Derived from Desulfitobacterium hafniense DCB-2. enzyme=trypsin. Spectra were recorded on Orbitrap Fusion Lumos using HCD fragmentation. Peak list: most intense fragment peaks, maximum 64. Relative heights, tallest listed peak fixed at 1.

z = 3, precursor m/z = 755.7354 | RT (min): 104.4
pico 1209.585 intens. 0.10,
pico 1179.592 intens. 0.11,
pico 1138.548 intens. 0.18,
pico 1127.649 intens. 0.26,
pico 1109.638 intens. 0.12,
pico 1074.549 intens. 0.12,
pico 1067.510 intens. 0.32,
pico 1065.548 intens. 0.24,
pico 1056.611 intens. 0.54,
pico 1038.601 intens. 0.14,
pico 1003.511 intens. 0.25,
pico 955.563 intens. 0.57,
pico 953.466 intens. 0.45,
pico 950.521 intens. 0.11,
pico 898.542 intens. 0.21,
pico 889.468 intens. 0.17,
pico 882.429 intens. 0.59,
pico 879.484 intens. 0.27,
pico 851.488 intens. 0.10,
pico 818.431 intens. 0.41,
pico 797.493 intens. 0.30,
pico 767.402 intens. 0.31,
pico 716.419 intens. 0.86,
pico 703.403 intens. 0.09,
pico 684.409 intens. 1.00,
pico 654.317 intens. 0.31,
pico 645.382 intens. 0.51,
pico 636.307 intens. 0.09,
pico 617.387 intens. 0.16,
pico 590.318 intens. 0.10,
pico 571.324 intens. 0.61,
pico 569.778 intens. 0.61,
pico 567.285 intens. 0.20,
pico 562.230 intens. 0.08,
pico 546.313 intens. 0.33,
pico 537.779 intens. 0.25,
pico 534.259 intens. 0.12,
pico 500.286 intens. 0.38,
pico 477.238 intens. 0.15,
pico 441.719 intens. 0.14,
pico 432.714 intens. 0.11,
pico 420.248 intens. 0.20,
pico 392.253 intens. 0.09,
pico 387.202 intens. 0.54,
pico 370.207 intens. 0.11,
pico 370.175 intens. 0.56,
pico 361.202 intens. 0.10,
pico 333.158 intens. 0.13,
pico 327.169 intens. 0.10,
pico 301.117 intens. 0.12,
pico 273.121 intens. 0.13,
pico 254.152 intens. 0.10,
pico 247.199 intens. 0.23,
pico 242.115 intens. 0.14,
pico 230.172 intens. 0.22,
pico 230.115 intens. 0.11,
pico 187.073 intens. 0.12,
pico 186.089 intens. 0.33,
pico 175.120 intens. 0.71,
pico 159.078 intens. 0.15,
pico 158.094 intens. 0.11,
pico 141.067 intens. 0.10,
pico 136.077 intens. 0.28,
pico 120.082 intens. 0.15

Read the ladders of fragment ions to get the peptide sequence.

Neutral precursor mass: 2264.184 Da, from m/z 755.7354 at charge 3+.

y series | from C-terminus | start H2O + H+ (19.018):
y1 175.120: +156.102 = R
y3 387.202: +212.082 = a gap that may be D + P (this step gives no order)
y4 500.286: +113.084 = L/I
y5 571.324: +71.038 = A
y6 684.409: +113.085 = L/I
y7 797.493: +113.084 = L/I
y8 898.542: +101.049 = T
y9 955.563: +57.021 = G
y10 1056.611: +101.048 = T
y11 1127.649: +71.038 = A
What is left from the last y ion to MH+: 1137.54 = an unassigned stretch

The b ions, taken from the N-terminus, build up from a proton (1.007):
b1 420.248: +419.241 = W(+3.99) with the terminal +229.16
b2 567.285: +147.037 = M(+15.99)
b3 654.317: +87.032 = S
b4 767.402: +113.085 = L/I
b5 882.429: +115.027 = D
b6 953.466: +71.037 = A
b7 1067.510: +114.044 = N
b8 1138.548: +71.038 = A
b9 1209.585: +71.037 = A

These singly charged ions give only part of the sequence: [TMT6plex]-W[Trp->Kynurenin]M[Oxidation]SLDANAATGTLLAL{212.082}R. L stands for leucine or isoleucine, which have the same mass.

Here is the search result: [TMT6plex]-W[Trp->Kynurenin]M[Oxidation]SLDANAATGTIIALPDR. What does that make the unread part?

- PD: calculated 212.080, observed 212.082
Peptide mass: 2264.167 Da (calculated).

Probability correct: 0.90
What each peak is: 175.120 -> y1, 387.202 -> y3, 500.286 -> y4, 571.324 -> y5, 684.409 -> y6, 797.493 -> y7, 898.542 -> y8, 955.563 -> y9, 1056.611 -> y10, 1127.649 -> y11, 420.248 -> b1, 567.285 -> b2, 654.317 -> b3, 767.402 -> b4, 882.429 -> b5, 953.466 -> b6, 1067.510 -> b7, 1138.548 -> b8, 1209.585 -> b9, 158.094 -> y1-NH3, 273.121 -> y2-NH3, 370.175 -> y3-NH3, 1038.601 -> y10-H2O, 1109.638 -> y11-H2O, 590.318 -> b3-CH4SO, 636.307 -> b3-H2O, 703.403 -> b4-CH4SO, 818.431 -> b5-CH4SO, 889.468 -> b6-CH4SO, 1003.511 -> b7-CH4SO, 1074.549 -> b8-CH4SO, 392.253 -> a1, 141.067 -> internal TG-H2O, 159.078 -> internal TG, 186.089 -> internal AN, 187.073 -> internal DA, 230.115 -> internal ATG, 301.117 -> internal DAN, 230.172 -> intact tag